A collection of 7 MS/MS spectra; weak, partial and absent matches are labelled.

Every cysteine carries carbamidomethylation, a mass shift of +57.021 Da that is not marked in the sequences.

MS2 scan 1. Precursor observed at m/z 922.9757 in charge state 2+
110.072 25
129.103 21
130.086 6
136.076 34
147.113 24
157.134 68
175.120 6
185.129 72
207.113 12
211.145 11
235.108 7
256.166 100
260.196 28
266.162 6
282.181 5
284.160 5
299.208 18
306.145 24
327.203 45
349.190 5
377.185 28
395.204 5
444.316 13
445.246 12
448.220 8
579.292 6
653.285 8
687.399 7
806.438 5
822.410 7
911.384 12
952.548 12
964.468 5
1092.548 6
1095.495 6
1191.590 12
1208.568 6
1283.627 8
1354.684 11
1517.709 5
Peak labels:
y1 +K 147.113
y2 +L 260.196
y4 +AL 444.316
y6 +QD 687.399
y8 +HK 952.548
y12 1354.684
b2 +AI 185.129
b3 +A 256.166
b4 +A 327.203
b11++ 579.292
y1-H2O 129.103
y1-NH3 130.086
a2 157.134
a4 299.208
internal AY-CO 207.113
internal AY 235.108
internal HK 266.162
internal AAY 306.145
internal EHK 395.204
imm(H) 110.072
imm(Y) 136.076
Best candidate: AIAAYASDEHKQDALLK picked at isotope +1 (0.99)
Share of listed intensity explained: 77%
Backbone bonds with an ion: 9 of 16
Protein: Aspartokinase (NCU04118, Q1K7N1)
Protein's organism: Neurospora crassa
Neutral mass: 1843.937 Da (M+1 peak)

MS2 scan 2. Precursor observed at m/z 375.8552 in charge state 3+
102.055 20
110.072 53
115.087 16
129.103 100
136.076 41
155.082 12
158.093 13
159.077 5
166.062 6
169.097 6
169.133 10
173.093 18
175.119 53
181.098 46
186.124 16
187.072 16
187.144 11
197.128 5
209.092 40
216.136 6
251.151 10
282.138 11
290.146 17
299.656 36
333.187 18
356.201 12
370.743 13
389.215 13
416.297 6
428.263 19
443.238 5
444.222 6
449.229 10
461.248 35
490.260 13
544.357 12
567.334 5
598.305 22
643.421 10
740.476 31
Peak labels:
y1 +R 175.119
y3 +TG 333.187
y4 +Q 461.248
y5 +H 598.305
y5++ 299.656
y6++ +L 356.201
y8++ +GE 449.229
y1-NH3 158.093
y4-H2O 443.238
y4-NH3 444.222
b2-H2O 209.092
a1 102.055
internal PG 155.082
internal TG 159.077
internal GE 187.072
internal LH 251.151
imm(H) 110.072
Best candidate: EPGELHQTGR picked at isotope +2 (0.99)
Share of listed intensity explained: 46%
Backbone bonds with an ion: 6 of 9
Protein: Rhodanese domain-containing protein (NCU05279, Q7S8K6)
Protein's organism: Neurospora crassa
Neutral mass: 1124.544 Da (M+2 peak)

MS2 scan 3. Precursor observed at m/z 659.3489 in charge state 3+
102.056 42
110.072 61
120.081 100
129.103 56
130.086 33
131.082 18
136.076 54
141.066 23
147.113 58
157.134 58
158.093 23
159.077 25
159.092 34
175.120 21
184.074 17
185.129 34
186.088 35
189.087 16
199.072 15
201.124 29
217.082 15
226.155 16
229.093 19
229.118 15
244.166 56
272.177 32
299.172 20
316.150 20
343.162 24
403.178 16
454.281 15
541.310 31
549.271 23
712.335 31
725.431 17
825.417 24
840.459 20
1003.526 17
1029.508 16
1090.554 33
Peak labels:
y1 +K 147.113
y4 +HAV 454.281
y5 +S 541.310
y7 +AI 725.431
y8 +D 840.459
y9 +Y 1003.526
y10 +S 1090.554
b2 +LA 185.129
b3 +N 299.172
y1-H2O 129.103
y1-NH3 130.086
a2 157.134
internal SLD 316.150
imm(H) 110.072
imm(Y) 136.076
Best candidate: LANASSLDISYDAISHAVK picked at isotope +1 (0.99)
Share of listed intensity explained: 43%
Backbone bonds with an ion: 9 of 18
Protein: Protein pbn1 (pbn1, Q7RYM7)
Protein's organism: Neurospora crassa
Neutral mass: 1975.025 Da (M+1 peak)

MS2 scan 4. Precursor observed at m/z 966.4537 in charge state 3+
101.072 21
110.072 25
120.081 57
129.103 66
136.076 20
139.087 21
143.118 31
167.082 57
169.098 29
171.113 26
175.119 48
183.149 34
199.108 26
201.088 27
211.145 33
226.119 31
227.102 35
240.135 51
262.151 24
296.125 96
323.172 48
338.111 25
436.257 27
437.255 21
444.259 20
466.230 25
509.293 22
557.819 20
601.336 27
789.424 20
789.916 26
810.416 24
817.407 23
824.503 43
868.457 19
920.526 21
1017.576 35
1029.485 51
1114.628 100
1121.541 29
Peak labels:
y1 +R 175.119
y8 920.526
y9 +P 1017.576
y9++ 509.293
y10 +P 1114.628
y10++ 557.819
b2 +AV 171.113
b3 +S(ph) 338.111
y15-H3PO4++ 810.416
b3-H3PO4 240.135
b5-H3PO4 466.230
a2 143.118
imm(H) 110.072
imm(F) 120.081
imm(Y) 136.076
Best candidate: AVS(ph)PEPLLYEHGPMT(ph)PPPTTVSFIR picked at isotope +1 (0.85)
Share of listed intensity explained: 38%
Backbone bonds with an ion: 6 of 24
Protein: Uncharacterized protein (NCU01910, Q7SH96)
Protein's organism: Neurospora crassa
Neutral mass: 2896.339 Da (M+1 peak)

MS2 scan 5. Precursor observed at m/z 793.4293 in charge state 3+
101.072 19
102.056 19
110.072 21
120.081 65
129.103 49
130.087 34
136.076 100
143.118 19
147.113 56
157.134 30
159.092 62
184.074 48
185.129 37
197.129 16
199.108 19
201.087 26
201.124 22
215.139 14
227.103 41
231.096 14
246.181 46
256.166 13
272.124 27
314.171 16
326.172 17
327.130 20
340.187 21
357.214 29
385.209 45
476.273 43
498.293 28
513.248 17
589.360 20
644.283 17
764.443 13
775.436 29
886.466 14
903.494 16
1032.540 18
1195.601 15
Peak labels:
y1 +K 147.113
y2 +V 246.181
y1-H2O 129.103
y1-NH3 130.087
a1 101.072
imm(E) 102.056
imm(F) 120.081
Best candidate: QFLKEPEFVLTVADELGVDVK picked at isotope +2 (0.35); or TVHFNLPGARPRGASASQKPASK picked at isotope +1 (0.20)
The fragments do not clearly separate these candidates.
Neutral mass: 2377.266 Da (M+2 peak)

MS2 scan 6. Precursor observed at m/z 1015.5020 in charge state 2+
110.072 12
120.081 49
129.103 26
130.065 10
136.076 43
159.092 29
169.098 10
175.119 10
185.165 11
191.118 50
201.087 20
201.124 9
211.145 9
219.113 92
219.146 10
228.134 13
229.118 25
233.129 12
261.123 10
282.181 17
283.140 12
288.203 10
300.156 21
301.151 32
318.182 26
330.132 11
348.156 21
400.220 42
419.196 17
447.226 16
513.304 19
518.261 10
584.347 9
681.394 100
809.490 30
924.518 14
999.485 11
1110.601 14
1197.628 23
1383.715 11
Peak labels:
y3 +N(-nh3)GK 301.151
y4 +V 400.220
y5 +L 513.304
y6 +A 584.347
y7 +P 681.394
y8 +K 809.490
y9 +D 924.518
y10 +W 1110.601
y11 +S 1197.628
y12 +W 1383.715
b2 +AF 219.113
b3 +V 318.182
b4 +E 447.226
b5 +A 518.261
y1-H2O 129.103
y3-H2O 283.140
a2 191.118
internal PA 169.098
internal EA 201.087
internal VE-CO 201.124
internal VE 229.118
internal PAL 282.181
internal VEA 300.156
internal EAE 330.132
imm(F) 120.081
imm(W) 159.092
Best candidate: AFVEAEWSWDKPALVN(-nh3)GK (0.70)
Neutral mass: 2028.989 Da

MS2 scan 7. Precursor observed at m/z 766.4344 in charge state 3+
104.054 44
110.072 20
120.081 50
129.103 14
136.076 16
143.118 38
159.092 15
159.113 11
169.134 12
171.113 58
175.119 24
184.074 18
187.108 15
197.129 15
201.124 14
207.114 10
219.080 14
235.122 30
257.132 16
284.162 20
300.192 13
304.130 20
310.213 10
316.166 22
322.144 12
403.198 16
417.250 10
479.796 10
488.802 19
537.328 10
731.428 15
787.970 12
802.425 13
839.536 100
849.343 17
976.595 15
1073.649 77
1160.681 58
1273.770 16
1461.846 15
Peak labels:
y1 +R 175.119
y3 +LE 417.250
y7 839.536
y8 +H 976.595
y8++ 488.802
y9 +P 1073.649
y9++ 537.328
y10 +S 1160.681
y11 +I 1273.770
y13 +ST 1461.846
y13++ 731.428
y14++ +L 787.970
b2 +VA 171.113
y8-H2O++ 479.796
a2 143.118
internal SV-CO 159.113
internal PV-CO 169.134
internal SV 187.108
internal PV 197.129
internal LS 201.124
internal MS 219.080
internal SVL 300.192
internal PVL 310.213
imm(M) 104.054
imm(H) 110.072
imm(F) 120.081
Best candidate: VAMSFSVLSTISPHPVLILER picked at isotope +1 (0.99)
Share of listed intensity explained: 74%
Backbone bonds with an ion: 10 of 20
Protein: Pentafunctional AROM polypeptide (aro-1, Q8X071)
Protein's organism: Neurospora crassa
Neutral mass: 2296.281 Da (M+1 peak)

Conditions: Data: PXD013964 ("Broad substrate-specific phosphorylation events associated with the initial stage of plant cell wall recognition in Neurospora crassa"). Sampled organism(s): Neurospora crassa. The sample was digested using trypsin. The experiment used Q Exactive as its mass spectrometer.